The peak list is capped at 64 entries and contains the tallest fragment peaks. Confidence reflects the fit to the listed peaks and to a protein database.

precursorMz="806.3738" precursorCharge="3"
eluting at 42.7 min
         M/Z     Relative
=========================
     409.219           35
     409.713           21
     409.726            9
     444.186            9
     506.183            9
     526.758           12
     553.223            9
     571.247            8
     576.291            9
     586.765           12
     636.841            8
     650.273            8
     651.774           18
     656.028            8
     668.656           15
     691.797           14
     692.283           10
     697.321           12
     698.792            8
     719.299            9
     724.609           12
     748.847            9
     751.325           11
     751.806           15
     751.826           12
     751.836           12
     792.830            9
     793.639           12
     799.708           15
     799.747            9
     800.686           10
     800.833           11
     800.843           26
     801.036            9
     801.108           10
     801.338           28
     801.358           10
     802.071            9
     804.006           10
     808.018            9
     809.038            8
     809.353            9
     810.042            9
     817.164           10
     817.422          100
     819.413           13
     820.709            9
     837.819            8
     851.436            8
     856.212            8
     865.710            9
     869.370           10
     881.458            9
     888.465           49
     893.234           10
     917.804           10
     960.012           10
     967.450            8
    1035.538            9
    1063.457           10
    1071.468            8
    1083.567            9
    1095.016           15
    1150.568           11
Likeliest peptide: KYGASSC[Carbamidomethyl]NVGDEGGFAPALEMTR
P(correct): 0.90
Calculated monoisotopic mass: 2416.0787 Da
Matched intensity: 37%
Species: Candidatus Lokiarchaeum
Order not shown by the fragments: K1-Y2, G3-V9, D11-G14, P17-M21, T22-R23
What each peak is: y7 at 817.42, y8 at 888.47, y7++ at 409.22, b16++ M+1 at 801.34, b16++ at 800.84, b14++ at 691.80, y13++ at 697.32, y21++ at 1063.46, parent-NH3+++ at 800.69, y9 at 1035.54, b6-H2O at 576.29, b9 at 967.45, b21++ at 1071.47

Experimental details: In terms of species, the sample is from Candidatus Lokiarchaeum ossiferum. The sample: material: formaldehyde-crosslinked cell lysate; treatment: IgG beads (control); extract: immunoprecipitation, on-bead digest. The peptides result from digestion with trypsin. Measured on timsTOF HT.